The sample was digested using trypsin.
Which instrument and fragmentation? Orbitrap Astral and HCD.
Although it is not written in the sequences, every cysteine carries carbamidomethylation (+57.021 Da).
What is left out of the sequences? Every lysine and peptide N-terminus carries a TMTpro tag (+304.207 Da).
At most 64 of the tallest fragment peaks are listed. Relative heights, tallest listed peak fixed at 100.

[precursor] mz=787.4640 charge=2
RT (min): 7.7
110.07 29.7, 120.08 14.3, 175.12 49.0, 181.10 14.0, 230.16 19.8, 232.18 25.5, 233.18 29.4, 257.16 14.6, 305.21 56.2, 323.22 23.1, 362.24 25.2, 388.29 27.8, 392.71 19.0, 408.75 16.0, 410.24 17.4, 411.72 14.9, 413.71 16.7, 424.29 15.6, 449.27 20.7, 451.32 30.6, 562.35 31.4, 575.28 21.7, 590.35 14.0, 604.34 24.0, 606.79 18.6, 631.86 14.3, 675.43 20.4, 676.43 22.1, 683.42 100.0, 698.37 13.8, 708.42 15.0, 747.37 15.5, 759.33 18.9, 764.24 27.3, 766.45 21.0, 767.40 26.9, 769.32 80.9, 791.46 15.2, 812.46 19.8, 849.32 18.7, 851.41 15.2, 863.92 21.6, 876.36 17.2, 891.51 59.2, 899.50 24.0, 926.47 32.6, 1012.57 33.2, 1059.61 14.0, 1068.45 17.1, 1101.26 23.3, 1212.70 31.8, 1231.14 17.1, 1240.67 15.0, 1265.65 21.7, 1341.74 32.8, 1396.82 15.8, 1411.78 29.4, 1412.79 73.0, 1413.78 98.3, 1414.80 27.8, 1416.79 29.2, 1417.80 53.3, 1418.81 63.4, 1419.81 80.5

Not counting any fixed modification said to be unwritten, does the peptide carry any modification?
No, there is none to report.

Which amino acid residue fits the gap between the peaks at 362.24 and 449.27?
The gap amounts to 87.03; the matching residue is serine (S) at residue mass 87.03.

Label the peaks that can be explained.
y1 +R 175.12
y6 683.42
y7 +E 812.46
y8 +S 899.50
y9 +L 1012.57
y11 +SL 1212.70
b1 +G 362.24
b2 +S 449.27
b3 +L 562.35
b4 +L 675.43
b6 +SE 891.51
b8 +PA 1059.61
y2-NH3 257.16
PAIQ internal 410.24
cleaved tag 305.21

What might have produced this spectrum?
GSLLSEPAIQVR
Assignment confidence: near certain
Alternatives: none in contention

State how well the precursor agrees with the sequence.
The deviation from the calculated m/z of 787.4653 is -1.6 ppm.

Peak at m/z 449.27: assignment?
The peak at m/z 449.27 is the ion b2, which here means the first 2 residues (GS), charge 1+.

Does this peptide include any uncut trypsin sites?
No missed sites.